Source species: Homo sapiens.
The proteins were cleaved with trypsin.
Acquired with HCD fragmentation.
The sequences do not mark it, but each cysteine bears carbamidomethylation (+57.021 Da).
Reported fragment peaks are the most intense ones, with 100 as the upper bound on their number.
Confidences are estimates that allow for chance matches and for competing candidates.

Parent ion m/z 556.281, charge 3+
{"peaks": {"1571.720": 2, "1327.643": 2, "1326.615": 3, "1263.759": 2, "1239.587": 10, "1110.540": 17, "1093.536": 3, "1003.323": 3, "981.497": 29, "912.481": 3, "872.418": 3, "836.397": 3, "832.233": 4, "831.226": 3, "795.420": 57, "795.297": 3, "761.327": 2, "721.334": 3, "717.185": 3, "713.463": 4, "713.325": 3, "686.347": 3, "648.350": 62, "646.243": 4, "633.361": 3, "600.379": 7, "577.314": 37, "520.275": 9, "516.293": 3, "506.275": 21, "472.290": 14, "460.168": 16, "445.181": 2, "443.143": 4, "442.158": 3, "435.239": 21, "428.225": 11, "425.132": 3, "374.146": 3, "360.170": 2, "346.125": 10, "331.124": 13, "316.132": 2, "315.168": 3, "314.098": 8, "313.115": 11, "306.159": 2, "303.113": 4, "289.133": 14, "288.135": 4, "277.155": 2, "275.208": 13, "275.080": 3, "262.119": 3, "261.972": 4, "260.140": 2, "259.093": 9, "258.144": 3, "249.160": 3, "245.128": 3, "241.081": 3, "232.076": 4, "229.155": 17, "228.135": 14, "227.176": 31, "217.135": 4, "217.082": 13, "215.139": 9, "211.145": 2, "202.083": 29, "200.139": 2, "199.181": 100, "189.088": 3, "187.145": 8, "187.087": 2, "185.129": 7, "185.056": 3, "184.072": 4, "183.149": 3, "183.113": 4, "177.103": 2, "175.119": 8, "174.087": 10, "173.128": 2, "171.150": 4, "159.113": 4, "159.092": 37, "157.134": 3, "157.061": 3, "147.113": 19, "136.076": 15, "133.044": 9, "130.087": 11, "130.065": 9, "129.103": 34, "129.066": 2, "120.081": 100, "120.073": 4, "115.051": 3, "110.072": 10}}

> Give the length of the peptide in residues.
The peptide has 14 residues.

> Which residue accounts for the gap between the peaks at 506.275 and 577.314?
Observed 71.039, residue mass 71.037, matched to alanine (A).

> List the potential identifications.
ILNSEEWFAAACKK 99%

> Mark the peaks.
120.081 = imm F, 129.103 = y1-H2O, 130.087 = y1-NH3, 133.044 = imm C(cam), 147.113 = y1, 159.092 = imm W, 174.087 = int. NS-CO, 184.072 = int. NS-H2O, 189.088 = int. SE-CO, 199.181 = a2, 200.139 = int. LN-CO, 202.083 = int. NS, 217.082 = int. SE, 227.176 = b2, 228.135 = int. LN, 232.076 = int. AC, 241.081 = int. EE-H2O, 245.128 = y4-NH3++, 259.093 = int. EE, 275.208 = y2, 288.135 = int. EW-CO, 289.133 = int. CK, 303.113 = int. AAC, 313.115 = int. NSE-H2O, 315.168 = int. LNS, 316.132 = int. EW, 331.124 = int. NSE, 346.125 = int. SEE, 360.170 = int. ACK, 435.239 = y3, 460.168 = int. NSEE, 506.275 = y4, 577.314 = y5, 648.350 = y6, 795.420 = y7, 872.418 = b7, 981.497 = y8, 1110.540 = y9, 1239.587 = y10, 1326.615 = y11

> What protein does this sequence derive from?
Outer kinetochore KNL1 complex subunit KNL1 (KNL1, Q8NG31), residues 1518 to 1531.

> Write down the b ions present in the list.
b2 and b7.